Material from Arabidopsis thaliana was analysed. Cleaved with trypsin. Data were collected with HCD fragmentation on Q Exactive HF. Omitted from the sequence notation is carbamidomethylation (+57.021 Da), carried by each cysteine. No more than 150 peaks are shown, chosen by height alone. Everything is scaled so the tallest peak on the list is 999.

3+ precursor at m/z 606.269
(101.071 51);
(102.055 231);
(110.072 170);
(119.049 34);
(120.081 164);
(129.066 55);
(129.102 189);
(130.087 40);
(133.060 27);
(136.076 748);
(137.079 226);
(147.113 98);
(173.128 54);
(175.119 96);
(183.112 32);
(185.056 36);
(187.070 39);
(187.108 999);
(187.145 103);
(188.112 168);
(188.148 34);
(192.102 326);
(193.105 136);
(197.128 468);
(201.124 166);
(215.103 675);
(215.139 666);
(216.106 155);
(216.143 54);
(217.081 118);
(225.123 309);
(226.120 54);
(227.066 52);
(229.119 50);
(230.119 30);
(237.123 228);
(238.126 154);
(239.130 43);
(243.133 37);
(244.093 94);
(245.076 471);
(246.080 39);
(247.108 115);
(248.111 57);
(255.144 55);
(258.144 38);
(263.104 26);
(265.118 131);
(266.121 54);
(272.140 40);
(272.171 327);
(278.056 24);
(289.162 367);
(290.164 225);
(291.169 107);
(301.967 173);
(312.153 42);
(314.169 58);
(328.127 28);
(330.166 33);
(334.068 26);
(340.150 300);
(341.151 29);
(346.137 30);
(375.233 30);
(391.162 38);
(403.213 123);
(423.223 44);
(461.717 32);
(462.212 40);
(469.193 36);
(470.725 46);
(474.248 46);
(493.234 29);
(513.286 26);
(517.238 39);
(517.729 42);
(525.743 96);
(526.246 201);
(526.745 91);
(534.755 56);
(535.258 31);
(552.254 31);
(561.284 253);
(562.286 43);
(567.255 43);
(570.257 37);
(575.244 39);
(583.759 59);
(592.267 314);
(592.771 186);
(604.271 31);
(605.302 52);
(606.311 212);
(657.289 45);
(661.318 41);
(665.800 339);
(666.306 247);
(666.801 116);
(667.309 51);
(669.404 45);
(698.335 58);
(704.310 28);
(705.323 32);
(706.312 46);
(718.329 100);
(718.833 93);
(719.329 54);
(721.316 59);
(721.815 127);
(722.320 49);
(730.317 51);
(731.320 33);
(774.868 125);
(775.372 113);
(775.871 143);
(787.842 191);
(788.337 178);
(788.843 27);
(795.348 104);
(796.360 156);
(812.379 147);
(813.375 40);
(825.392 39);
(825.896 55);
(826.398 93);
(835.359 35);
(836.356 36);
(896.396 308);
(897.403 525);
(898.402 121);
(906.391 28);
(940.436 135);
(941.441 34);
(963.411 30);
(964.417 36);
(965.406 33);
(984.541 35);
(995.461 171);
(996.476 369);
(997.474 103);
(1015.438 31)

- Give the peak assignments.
  175.119 (y1 +R), 272.171 (y2 +P), 403.213 (y3 +M), 474.248 (y4 +A), 561.284 (y5 +S), 698.335 (y6 +H), 812.379 (y7 +N), 940.436 (y8 +Q), 470.725 (y8++), 534.755 (y9++ +Q), 592.267 (y10++ +D), 665.800 (y11++ +F), 730.317 (y12++ +E), 787.842 (y13++ +D), 243.133 (b2 +EL), 255.144 (y2-NH3), 229.119 (y4-NH3++), 272.140 (y5-H2O++), 795.348 (y7-NH3), 461.717 (y8-H2O++), 462.212 (y8-NH3++), 525.743 (y9-H2O++), 526.246 (y9-NH3++), 583.759 (y10-NH3++), 657.289 (y11-NH3++), 721.316 (y12-H2O++), 721.815 (y12-NH3++), 835.359 (y14-H2O++), 225.123 (b2-H2O), 340.150 (b3-H2O), 469.193 (b4-H2O), 102.055 (a1), 215.139 (a2), 330.166 (a3), 391.162 (int. FDQ), 101.071 (Q immonium), 110.072 (H immonium), 120.081 (F immonium), 216.143 (a2 13C), 341.151 (b3-H2O 13C), 526.745 (y9-NH3++ 13C), 535.258 (y9++ 13C), 562.286 (y5 13C), 592.771 (y10++ 13C), 666.306 (y11++ 13C), 666.801 (y11++ 13C2), 667.309 (y11++ 13C3), 722.320 (y12-NH3++ 13C), 788.337 (y13++ 13C), 788.843 (y13++ 13C2), 813.375 (y7 13C), 941.441 (y8 13C)

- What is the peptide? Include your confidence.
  {"ELDEFDQQNHSAMPR": 0.99}